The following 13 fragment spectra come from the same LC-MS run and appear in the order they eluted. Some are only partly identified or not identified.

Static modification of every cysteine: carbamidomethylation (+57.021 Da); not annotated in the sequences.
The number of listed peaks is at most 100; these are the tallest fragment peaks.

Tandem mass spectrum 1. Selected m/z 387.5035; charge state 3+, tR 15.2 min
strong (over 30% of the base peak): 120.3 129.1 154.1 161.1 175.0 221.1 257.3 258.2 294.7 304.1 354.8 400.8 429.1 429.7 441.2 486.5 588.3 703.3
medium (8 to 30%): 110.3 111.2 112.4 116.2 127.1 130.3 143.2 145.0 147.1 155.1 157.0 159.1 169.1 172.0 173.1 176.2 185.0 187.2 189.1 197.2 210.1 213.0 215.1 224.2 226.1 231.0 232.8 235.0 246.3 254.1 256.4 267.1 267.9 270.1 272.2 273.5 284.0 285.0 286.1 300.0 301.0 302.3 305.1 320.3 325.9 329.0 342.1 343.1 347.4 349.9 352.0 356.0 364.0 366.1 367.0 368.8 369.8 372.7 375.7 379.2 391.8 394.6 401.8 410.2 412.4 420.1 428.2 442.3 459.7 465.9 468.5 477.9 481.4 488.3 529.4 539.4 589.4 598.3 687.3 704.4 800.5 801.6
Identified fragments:
175.0  y1 +R
441.2  y3 +HE
588.3  y4 +F
294.7  y4++
703.3  y5 +D
400.8  y6++ +P
486.5  y8++ +N[+0.9840]G
189.1  b2 +TS
161.1  a2
221.1  y3++ or b5-H2O++
304.1  y2 or b3
429.1  b8++ or y7++
442.3  y3 M+1
589.4  y4 M+1
704.4  y5 M+1
Ranked matches:
1) TSN[+0.9840]GPDFHER: fair
Neutral mass: 1159.489 Da

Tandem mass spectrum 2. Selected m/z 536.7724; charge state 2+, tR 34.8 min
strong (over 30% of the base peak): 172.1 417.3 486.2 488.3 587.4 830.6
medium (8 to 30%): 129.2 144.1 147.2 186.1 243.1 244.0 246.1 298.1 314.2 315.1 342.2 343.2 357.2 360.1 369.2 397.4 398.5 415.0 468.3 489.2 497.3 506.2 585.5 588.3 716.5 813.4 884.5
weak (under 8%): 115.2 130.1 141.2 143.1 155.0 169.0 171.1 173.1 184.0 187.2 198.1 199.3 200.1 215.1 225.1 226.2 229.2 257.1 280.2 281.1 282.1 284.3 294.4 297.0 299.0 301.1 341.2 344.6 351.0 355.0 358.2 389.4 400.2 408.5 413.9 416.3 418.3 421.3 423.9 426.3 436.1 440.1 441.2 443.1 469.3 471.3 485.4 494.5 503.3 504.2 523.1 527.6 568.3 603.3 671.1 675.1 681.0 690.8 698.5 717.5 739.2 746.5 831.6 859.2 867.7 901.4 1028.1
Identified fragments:
147.2  y1 +K
246.1  y2 +V
360.1  y3 +N
417.3  y4 +G
488.3  y5 +A
587.4  y6 +V
716.5  y7 +E
830.6  y8 +N
901.4  y9 +A
172.1  b2 +[+43.0058]-GA
243.1  b3 +A
357.2  b4 +N
486.2  b5 +E
129.2  y1-H2O
229.2  y2-NH3
342.2  y3-H2O
400.2  y4-NH3
471.3  y5-NH3
813.4  y8-NH3
884.5  y9-NH3
225.1  b3-H2O
468.3  b5-H2O
568.3  b6-NH3
144.1  a2
215.1  a3
418.3  y4 M+1
489.2  y5 M+1
588.3  y6 M+1
717.5  y7 M+1
831.6  y8 M+1
Ranked matches:
1) [+43.0058]-GAANEVAGNVK: fair
Neutral mass: 1071.530 Da

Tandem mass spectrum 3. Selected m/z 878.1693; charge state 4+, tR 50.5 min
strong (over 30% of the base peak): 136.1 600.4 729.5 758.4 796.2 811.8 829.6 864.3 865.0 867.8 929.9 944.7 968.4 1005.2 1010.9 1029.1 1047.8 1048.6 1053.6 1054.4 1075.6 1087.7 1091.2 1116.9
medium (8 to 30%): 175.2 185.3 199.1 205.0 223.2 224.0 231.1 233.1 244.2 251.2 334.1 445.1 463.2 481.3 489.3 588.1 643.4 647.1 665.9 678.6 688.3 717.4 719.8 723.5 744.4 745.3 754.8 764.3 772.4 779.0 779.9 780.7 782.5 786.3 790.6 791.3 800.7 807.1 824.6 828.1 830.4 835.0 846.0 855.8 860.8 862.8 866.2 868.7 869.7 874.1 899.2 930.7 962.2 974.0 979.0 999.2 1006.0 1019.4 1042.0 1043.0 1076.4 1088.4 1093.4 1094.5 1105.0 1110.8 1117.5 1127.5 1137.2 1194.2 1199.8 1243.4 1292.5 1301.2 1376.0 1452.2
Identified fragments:
244.2  y2 +PK
717.4  y7
864.3  y17++
944.7  y18++ +C
1093.4  y21++ +KGI
729.5  y21+++
1137.2  y22++ +S
758.4  y22+++
1194.2  y23++ +N
829.6  y24+++ +V
1301.2  y25++ +D
867.8  y25+++
929.9  y27+++ +GE
1053.6  y30+++ +EQN
251.2  b2 +YS
481.3  b4 +TE
811.8  b15++
233.1  b2-H2O
334.1  b3-H2O
463.2  b4-H2O
223.2  a2
1087.7  b21-H2O++ or y31+++
136.1  imm(Y)
Ranked matches:
1) YSTEQNGEDVNSKGICPAALGTKDQQ[+0.9840]PAAFSPK: tentative
2) YSTEQNGEDVNSKGICPAALGTKDQ[+0.9840]QPAAFSPK: speculative
3) YSTEQN[+0.9840]GEDVNSKGICPAALGTKDQQPAAFSPK: speculative
Neutral mass: 3508.648 Da

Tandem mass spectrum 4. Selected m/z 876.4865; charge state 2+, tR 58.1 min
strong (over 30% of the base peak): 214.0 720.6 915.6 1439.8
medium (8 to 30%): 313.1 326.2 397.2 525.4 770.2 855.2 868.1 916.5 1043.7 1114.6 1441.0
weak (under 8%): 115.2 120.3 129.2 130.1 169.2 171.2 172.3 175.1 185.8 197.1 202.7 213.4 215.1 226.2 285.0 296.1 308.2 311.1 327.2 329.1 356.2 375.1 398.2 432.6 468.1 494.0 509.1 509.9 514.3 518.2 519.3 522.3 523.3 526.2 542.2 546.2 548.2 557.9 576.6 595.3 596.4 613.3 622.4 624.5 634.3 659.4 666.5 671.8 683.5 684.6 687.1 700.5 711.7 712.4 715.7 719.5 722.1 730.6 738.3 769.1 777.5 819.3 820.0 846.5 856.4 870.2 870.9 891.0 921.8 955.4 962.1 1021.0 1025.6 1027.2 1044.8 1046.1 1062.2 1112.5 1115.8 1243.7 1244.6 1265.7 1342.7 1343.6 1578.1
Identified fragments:
175.1  y1 +R
519.3  y5
915.6  y9
1043.7  y10 +K
522.3  y10++
1114.6  y11 +A
1243.7  y12 +E
622.4  y12++
1342.7  y13 +V
1439.8  y14 +P
720.6  y14++
770.2  y15++ +V
214.0  b2 +[+43.0058]-AV
313.1  b3 +V
509.1  b5 +PV
613.3  y12-H2O++
197.1  b2-NH3
1044.8  y10 M+1
1115.8  y11 M+1
1244.6  y12 M+1
1343.6  y13 M+1
1441.0  y14 M+1
Ranked matches:
1) [+43.0058]-AVVPVEAKPVTVTGADR: good
Formula: C76H130N22O25 | Share of listed intensity explained: 64% | Source protein: DUF3618 domain-containing protein (BK022_06145, A0A1S1PBI9) | Neutral mass: 1750.958 Da | Order not shown by the fragments: A1-V2, P9-V12, T13-D16

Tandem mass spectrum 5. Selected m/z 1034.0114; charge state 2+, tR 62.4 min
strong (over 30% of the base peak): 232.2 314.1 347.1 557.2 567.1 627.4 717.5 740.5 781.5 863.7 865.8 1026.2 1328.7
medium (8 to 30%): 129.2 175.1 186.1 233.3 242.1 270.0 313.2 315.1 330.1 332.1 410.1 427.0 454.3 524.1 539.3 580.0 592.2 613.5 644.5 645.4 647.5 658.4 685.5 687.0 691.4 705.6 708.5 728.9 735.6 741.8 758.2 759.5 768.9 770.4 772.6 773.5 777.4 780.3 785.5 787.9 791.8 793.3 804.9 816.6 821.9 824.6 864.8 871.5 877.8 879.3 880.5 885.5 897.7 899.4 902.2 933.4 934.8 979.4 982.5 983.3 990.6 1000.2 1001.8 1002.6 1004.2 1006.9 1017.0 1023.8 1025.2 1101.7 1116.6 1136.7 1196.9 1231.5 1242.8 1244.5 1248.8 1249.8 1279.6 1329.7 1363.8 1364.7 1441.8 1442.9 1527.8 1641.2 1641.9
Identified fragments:
175.1  y1 +R
232.2  y2 +G
347.1  y3 +N[+0.9840]
557.2  y5 +PI
644.5  y6 +S
772.6  y7 +K
871.5  y8 +V
1101.7  y10 +TE
1248.8  y11 +F
1363.8  y12 +D
186.1  b2 +NA
314.1  b3 +Q
539.3  y5-H2O
627.4  y6-NH3
410.1  b4-NH3
1025.2  precursor-H2O++
1249.8  y11 M+1
Ranked matches:
1) NAQLNYDFTEVKSPIN[+0.9840]GR: firm
Formula: C90H139N25O31 | Share of listed intensity explained: 24% | Neutral mass: 2066.008 Da | Order not shown by the fragments: N1-A2, L4-Y6, T9-E10, P14-I15

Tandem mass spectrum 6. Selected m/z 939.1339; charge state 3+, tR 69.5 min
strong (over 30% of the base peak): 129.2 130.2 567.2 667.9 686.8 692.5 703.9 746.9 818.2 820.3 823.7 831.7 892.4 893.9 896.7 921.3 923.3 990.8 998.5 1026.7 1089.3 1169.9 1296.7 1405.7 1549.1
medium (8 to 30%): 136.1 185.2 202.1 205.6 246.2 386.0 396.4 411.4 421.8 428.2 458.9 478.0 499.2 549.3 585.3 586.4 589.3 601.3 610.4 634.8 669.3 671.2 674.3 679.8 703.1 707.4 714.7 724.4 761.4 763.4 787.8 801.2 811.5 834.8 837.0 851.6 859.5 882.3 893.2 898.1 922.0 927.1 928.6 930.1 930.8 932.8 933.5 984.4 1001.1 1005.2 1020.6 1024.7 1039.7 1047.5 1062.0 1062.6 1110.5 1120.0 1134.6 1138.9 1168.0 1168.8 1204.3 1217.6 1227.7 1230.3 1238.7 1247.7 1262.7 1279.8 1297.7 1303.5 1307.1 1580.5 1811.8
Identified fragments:
246.2  y2 +VK
692.5  y6
763.4  y7 +A
892.4  y8 +E
1020.6  y9 +K
1168.0  y10 +F
1296.7  y11 +E
998.5  y19++
1120.0  y21++ +DK
746.9  y21+++
818.2  y23+++ +DV
820.3  b8
990.8  b10 +VA
567.2  b12++ +AA
610.4  b13++ +S
1405.7  b15 +AD
898.1  b18++ +IEF
1026.7  b20++ +KE
1279.8  y11-NH3
549.3  a6
129.2  b2 or y1-H2O
1062.0  y20++ or b21++
136.1  imm(Y)
893.2  y8 M+1
1297.7  y11 M+1
Ranked matches:
1) AGSFDVDKVAAASADIEFKEAPEGYVK selected as M+1: firm
Formula: C126H192N30O43 | Share of listed intensity explained: 30% | Neutral mass: 2814.380 Da (M+1 peak) | Order not shown by the fragments: A1-F4, D5-V6, D7-K8, V9-A10, A14-D15, P22-Y25, V26-K27

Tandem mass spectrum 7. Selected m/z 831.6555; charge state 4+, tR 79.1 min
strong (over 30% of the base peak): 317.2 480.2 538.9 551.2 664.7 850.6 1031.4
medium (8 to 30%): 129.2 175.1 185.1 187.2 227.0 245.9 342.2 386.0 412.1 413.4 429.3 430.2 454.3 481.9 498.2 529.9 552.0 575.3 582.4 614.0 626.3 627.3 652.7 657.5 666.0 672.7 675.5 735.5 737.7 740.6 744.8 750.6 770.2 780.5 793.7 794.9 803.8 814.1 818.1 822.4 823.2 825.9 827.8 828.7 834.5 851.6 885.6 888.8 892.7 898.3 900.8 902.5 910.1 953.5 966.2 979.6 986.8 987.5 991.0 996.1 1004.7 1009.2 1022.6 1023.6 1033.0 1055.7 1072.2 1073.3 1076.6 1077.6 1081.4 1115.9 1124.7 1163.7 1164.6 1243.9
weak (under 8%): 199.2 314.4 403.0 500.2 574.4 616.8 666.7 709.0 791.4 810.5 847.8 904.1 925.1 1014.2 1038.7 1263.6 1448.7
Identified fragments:
175.1  y1 +R
317.2  y3 +AA
480.2  y4 +Y
551.2  y5 +A
735.5  y7 +AL
850.6  y8 +D
979.6  y9 +E
1076.6  y10 +P
538.9  y10++
1163.7  y11 +S
582.4  y11++
803.8  y16++
925.1  y18++ +LE
187.2  b2 +EG
910.1  b16++
996.1  b18++ +N[+0.9840]G
1031.4  b19++ +A
1081.4  b20++ +V
1124.7  b21++ +S
412.1  b4-H2O
1022.6  b19-H2O++
1072.2  b20-H2O++
664.7  b18+++ or y6
794.9  b14++ or y16-H2O++
851.6  y8 M+1
1077.6  y10 M+1
Ranked matches:
1) EGQDLDKDKLTMTLETN[+0.9840]GAVSPEDALAYAAR: good
Formula: C140H227N37O54S | Share of listed intensity explained: 46% | Source protein: DNA-directed RNA polymerase subunit alpha (rpoA, A0AAX3WPF1) | Neutral mass: 3322.593 Da | Order not shown by the fragments: E1-G2, Q3-T13, L14-E15, N17-G18, A25-L26

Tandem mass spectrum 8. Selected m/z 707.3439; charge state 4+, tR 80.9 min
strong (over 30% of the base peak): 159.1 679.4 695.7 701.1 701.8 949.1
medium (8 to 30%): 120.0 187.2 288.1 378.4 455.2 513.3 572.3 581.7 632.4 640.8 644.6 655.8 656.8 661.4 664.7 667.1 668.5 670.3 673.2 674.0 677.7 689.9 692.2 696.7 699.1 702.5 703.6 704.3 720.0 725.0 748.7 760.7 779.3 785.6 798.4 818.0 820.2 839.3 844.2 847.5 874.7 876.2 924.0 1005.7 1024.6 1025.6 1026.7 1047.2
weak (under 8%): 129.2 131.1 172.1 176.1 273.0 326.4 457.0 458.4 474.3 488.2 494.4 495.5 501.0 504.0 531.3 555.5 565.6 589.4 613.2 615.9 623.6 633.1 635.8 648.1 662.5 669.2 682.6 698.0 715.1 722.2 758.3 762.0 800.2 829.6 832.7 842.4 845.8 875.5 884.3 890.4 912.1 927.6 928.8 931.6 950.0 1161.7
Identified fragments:
458.4  y4
829.6  y7 +EIQ[+0.9840]
1025.6  y9 +PV
513.3  y9++
760.7  y13++
818.0  y14++ +D
875.5  y15++ +D
949.1  y16++ +F
1005.7  y17++ +I
474.3  b4
131.1  a2
288.1  y2 or b3
120.0  imm(F)
1026.7  y9 M+1
Ranked matches:
1) TGEWNGATIFDDYGHHPVEIQ[+0.9840]AVLR: good
Formula: C127H184N34O40 | Share of listed intensity explained: 18% | Source protein: UDP-N-acetylmuramate--L-alanine ligase (murC, A9VWV4) | Neutral mass: 2825.346 Da | Order not shown by the fragments: T1-W4, N5-T8, Y13-H16, P17-V18, E19-Q21, A22-R25

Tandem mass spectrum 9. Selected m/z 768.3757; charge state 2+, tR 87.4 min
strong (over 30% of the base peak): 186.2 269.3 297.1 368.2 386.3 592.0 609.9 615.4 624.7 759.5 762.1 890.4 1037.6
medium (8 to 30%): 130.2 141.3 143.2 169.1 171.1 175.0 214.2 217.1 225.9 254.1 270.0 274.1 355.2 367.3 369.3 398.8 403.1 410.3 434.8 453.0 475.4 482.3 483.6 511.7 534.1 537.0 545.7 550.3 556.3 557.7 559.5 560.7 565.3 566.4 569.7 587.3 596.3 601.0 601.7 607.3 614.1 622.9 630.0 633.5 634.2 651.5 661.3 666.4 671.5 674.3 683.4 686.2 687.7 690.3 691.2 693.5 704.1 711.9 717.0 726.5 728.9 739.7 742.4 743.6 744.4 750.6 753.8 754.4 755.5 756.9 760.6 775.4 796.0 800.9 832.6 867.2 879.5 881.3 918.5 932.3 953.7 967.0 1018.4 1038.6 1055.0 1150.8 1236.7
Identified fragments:
175.0  y1 +R
661.3  y6
775.4  y7 +N
890.4  y8 +D
1037.6  y9 +F
1150.8  y10 +L
214.2  b2 +[+43.0058]-AV
386.3  b4 +TA
297.1  b3-H2O
368.2  b4-H2O
186.2  a2
759.5  precursor-H2O++
369.3  b4-H2O M+1
1038.6  y9 M+1
Ranked matches:
1) [+43.0058]-AVTALFDNQDTAAR: fair
Neutral mass: 1534.737 Da

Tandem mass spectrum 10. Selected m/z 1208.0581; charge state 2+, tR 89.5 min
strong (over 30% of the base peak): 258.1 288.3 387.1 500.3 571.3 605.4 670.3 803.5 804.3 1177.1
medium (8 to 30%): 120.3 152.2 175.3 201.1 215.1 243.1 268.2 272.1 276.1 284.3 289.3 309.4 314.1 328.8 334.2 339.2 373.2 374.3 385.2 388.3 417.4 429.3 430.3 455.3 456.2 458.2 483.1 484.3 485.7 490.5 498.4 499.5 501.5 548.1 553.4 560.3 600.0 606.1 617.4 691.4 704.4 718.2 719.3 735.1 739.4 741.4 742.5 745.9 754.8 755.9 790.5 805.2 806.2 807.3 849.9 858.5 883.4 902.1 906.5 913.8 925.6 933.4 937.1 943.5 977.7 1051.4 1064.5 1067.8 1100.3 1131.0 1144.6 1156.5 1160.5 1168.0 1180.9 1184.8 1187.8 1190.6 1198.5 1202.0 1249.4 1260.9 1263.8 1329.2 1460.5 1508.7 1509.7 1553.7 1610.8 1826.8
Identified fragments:
175.3  y1 +R
288.3  y2 +I
417.4  y3 +E
605.4  y5 +GM
803.5  y7 +PT
1508.7  y13
258.1  b3 +DAA
387.1  b4 +E
500.3  b5 +I
571.3  b6 +A
906.5  b9 +FST
553.4  b6-H2O
1198.5  precursor-H2O++
388.3  b4 M+1
1509.7  y13 M+1
Ranked matches:
1) DAAEIAFSTPYGEMQPTGMEIR selected as M+1: firm
Formula: C104H160N26O36S2 | Share of listed intensity explained: 30% | Neutral mass: 2414.102 Da (M+1 peak) | Order not shown by the fragments: D1-A3, F7-T9, P10-Q15, P16-T17, G18-M19

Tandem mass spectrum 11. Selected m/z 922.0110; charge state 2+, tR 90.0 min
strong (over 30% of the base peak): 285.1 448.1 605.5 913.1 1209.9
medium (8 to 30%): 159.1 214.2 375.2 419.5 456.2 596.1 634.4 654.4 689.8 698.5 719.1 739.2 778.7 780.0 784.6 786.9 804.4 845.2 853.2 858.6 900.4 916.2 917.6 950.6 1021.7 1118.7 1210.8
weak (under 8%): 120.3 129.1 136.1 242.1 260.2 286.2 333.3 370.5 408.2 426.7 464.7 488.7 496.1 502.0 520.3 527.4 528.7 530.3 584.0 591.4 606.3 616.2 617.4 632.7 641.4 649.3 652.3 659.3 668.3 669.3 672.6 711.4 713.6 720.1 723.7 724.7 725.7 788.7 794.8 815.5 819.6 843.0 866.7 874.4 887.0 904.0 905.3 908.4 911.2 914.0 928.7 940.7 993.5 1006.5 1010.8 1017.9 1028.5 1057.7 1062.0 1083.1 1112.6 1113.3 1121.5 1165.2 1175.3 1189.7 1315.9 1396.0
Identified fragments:
260.2  y2 +LK
654.4  y6
940.7  y9 +GKT
1112.6  y11 +GD
1209.9  y12 +P
605.5  y12++
698.5  y13++ +W
780.0  y14++ +Y
214.2  b2 +[+43.0058]-GL
285.1  b3 +A
448.1  b4 +Y
634.4  b5 +W
129.1  y1-H2O
242.1  y2-H2O
616.2  b5-H2O
913.1  precursor-H2O++
136.1  imm(Y)
159.1  imm(W)
1210.8  y12 M+1
Ranked matches:
1) [+43.0058]-GLAYWPGDGKTPALILK: good
Formula: C87H135N21O23 | Share of listed intensity explained: 44% | Neutral mass: 1842.007 Da | Order not shown by the fragments: G1-L2, G7-D8, G9-T11, P12-I15, L16-K17

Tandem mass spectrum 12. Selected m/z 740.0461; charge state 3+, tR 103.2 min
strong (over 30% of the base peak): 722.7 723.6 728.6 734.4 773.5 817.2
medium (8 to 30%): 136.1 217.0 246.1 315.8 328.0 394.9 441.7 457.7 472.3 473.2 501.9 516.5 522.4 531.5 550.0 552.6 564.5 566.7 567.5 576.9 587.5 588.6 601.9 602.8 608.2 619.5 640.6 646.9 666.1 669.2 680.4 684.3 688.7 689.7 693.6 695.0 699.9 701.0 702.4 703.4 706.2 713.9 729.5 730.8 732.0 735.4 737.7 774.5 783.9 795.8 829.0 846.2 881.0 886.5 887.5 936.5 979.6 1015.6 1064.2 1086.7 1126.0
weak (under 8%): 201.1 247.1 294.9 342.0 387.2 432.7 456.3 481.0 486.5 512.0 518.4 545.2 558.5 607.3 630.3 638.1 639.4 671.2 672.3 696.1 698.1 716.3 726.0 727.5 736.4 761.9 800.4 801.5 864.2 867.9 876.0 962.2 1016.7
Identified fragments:
246.1  y2 +AR
472.3  y4 +IL
587.5  y5 +D
702.4  y6 +D
773.5  y7 +A
886.5  y8 +I
1015.6  y9 +E
1086.7  y10 +A
328.0  b6++
531.5  b9++ +YPF
566.7  b10++ +A
723.6  b13++ +AEI
800.4  b7-NH3
734.4  precursor-H2O+++
136.1  imm(Y)
588.6  y5 M+1
774.5  y7 M+1
1016.7  y9 M+1
Ranked matches:
1) [+43.0058]-GNKPVDYPFAAEIADDILAR: fair
2) GNK[+43.0058]PVDYPFAAEIADDILAR: speculative
Neutral mass: 2217.116 Da

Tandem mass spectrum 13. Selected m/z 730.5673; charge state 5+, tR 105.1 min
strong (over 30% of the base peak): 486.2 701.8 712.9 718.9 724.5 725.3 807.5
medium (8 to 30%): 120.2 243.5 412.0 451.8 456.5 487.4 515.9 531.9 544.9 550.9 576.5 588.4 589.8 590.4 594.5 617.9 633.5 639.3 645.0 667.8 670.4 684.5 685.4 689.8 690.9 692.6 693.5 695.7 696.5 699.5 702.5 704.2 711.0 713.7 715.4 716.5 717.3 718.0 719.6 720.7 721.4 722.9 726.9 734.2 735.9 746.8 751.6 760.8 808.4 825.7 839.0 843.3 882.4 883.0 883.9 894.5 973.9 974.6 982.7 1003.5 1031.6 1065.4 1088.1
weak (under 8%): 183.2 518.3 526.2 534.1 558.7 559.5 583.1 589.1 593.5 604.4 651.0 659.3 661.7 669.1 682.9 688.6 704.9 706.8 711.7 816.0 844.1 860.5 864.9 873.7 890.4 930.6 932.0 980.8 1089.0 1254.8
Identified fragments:
486.2  y4
1003.5  y9
807.5  y15++
843.3  y16++ +A
1065.4  y20++
588.4  b4
515.9  b8++
617.9  b10++ +FG
711.0  b12++ +VS
932.0  b16++
982.7  b17++ +T
699.5  y6-NH3
684.5  y13++ or b5-NH3
726.9  precursor-H2O^5
487.4  y4 M+1
Ranked matches:
1) FRHFLAEEFGVSVEDVTAFVLGGHGDDMVPLTR selected as M+1: firm
Formula: C165H247N43O49S | Share of listed intensity explained: 19% | Source protein: Malate dehydrogenase (mdh, A9W386) | Neutral mass: 3647.800 Da (M+1 peak) | Order not shown by the fragments: F1-F4, L5-E8, F9-G10, V11-S12, E14-V16, F19-H24, G25-V29, P30-R33

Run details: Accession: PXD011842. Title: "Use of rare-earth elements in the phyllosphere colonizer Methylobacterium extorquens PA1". The specimen is from Methylorubrum extorquens PA1. Sample conditions: strain: PA1; material: bacterial cells; setting: in planta (Arabidopsis thaliana phyllosphere). Proteolysis was carried out with trypsin. Run on Orbitrap Fusion, fragmented with HCD. Fragments were measured at unit resolution, so match them within 0.5 m/z.